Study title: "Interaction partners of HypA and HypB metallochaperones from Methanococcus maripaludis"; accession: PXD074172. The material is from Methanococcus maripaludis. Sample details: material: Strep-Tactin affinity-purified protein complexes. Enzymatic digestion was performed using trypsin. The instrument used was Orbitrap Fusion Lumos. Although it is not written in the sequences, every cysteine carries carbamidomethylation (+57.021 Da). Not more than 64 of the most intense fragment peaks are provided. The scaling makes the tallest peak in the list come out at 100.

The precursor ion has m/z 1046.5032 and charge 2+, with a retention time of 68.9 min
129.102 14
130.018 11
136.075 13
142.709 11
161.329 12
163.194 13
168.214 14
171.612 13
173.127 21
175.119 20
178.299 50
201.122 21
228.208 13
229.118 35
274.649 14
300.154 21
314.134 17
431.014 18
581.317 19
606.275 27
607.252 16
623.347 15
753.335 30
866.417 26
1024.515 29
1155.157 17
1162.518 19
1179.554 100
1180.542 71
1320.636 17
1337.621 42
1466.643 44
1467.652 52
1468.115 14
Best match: LDIANVEGTPSEIFNDTEK
Conf.: 0.90
Also possible: -
Calculated monoisotopic mass: 2091.0008 Da
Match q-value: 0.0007
Precursor neutral mass: 2090.992 Da
Order not shown by the fragments: L1-D2, I3-V6, G8-T9, P10-E12, N15-K19
Fragment matches:
ion	m/z
y1-H2O	129.102
a2	201.122
b2	229.118
int. DIA	300.154
int. PSE	314.134
y5	606.275
y6	753.335
y7	866.417
y10-NH3	1162.518
y10	1179.554
y12	1337.621
y13	1466.643
y13 isotope	1467.652